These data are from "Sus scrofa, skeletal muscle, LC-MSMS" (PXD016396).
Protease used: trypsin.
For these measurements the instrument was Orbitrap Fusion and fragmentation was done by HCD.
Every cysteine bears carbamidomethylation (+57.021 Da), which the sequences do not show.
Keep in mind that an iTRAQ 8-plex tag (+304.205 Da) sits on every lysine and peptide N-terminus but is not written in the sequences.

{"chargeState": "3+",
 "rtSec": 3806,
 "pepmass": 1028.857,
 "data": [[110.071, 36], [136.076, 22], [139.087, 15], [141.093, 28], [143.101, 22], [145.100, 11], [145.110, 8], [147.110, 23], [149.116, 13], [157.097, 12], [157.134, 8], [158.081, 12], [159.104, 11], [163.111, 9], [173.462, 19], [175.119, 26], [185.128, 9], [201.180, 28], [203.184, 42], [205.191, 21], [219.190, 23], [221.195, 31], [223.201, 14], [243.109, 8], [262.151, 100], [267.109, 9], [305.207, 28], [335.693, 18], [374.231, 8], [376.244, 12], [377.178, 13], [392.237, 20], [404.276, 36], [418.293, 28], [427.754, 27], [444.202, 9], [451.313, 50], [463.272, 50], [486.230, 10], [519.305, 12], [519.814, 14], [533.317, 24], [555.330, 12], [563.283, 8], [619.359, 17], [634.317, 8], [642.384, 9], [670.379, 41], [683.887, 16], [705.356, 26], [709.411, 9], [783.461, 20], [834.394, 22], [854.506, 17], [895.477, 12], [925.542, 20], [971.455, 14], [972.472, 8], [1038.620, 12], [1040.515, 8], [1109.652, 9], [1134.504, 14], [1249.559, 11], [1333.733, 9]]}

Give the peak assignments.
y1: 175.119
y2: 262.151
y3: 377.178
y5: 563.283
y6: 634.317
y7: 705.356
y8: 834.394
y9: 971.455
y9^2+: 486.230
y10: 1134.504
y11: 1249.559
b1: 404.276
b2: 533.317
b3: 670.379
b3^2+: 335.693
b4: 783.461
b4^2+: 392.237
b5: 854.506
b5^2+: 427.754
b6: 925.542
b6^2+: 463.272
b7: 1038.620
b7^2+: 519.814
b8: 1109.652
b8^2+: 555.330
b9^2+: 619.359
b10^2+: 683.887
a3: 642.384
internal IA-CO: 157.134
internal IA: 185.128
internal EH: 267.109
Imm-H: 110.071
Imm-Y: 136.076

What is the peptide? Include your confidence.
VEHIAALAQELNELDYHEAASVN[Deamidated]SR - 99%

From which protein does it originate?
Actinin alpha 3 (ACTN3, A0A5G2QU26), residues 468 to 492 (other genes whose proteins hold it: 12).

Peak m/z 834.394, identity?
The signal at m/z 834.394 corresponds to y8, namely the last 8 residues (EAASVNSR), charge 1+.

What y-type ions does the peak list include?
y1, y2, y3, y5, y6, y7, y8, y9, y10 and y11.

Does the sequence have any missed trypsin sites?
Missed cleavages: none.